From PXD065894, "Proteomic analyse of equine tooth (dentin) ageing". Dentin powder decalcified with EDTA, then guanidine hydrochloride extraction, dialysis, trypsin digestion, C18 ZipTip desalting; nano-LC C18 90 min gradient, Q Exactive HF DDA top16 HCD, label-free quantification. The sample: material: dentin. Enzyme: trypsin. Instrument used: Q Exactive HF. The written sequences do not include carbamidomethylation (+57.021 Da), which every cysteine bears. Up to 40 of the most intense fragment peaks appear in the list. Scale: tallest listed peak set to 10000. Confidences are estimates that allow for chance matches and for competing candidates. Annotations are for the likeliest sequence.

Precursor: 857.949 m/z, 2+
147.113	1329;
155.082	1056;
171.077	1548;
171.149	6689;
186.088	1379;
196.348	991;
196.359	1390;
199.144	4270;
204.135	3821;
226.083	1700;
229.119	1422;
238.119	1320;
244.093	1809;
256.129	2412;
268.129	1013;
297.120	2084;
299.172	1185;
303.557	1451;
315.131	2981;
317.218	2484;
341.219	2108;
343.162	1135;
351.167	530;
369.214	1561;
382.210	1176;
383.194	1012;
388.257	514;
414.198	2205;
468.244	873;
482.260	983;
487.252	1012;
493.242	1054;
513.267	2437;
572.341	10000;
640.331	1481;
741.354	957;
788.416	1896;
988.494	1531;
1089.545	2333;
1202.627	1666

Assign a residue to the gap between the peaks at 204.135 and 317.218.
A gap of 113.083 fits leucine or isoleucine (L/I), residue mass 113.084.

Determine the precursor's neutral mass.
The neutral mass is 1713.883 Da, from (m/z − 1.00728) × 2.

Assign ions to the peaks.
y1 147.113, y2 204.135, y3 317.218, y4 388.257, y6 572.341, y8 788.416, y10 988.494, y11 1089.545, y12 1202.627, b2 199.144, b5 513.267, a2 171.149, internal NA 186.088, internal EN-H2O 226.083, internal VE 229.119, internal PSA-H2O 238.119, internal EN 244.093, internal PSA 256.129, internal ENA-H2O 297.120, internal NAL 299.172, internal ENA 315.131, internal VEN 343.162, internal PSAI 369.214, internal VENA 414.198

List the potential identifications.
VVENALTEASQ(deam)PSAIGK
Confidence in the match: 98%

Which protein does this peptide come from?
Dentin sialophosphoprotein (DSPP, F7BYK3), residues 326 to 342.

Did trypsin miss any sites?
No missed sites.